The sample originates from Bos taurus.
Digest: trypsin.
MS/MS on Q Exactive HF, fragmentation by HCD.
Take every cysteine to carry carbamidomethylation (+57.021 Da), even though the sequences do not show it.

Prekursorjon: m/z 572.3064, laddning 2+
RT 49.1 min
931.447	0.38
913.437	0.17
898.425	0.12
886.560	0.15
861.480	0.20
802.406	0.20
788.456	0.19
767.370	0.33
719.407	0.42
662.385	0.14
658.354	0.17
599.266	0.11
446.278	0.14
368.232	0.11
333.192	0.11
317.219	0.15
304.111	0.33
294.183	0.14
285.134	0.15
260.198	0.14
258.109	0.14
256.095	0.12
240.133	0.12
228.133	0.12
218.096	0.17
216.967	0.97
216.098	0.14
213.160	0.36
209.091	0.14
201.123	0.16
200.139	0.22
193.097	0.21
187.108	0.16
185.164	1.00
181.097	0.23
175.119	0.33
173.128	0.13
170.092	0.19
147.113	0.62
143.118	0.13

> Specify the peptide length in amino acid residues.
Length: 10 residues.

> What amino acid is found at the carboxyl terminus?
It is lysine (K).

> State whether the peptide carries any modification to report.
No, nothing to report.

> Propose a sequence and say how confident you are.
LVEGSPDLWK - very strong

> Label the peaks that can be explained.
y_1+ (147.113), y_2+ (333.192), y_3+ (446.278), y_5+ (658.354), y_7+ (802.406), y_8+ (931.447), b_2+ (213.160), y_8-H2O+ (913.437), a_2+ (185.164)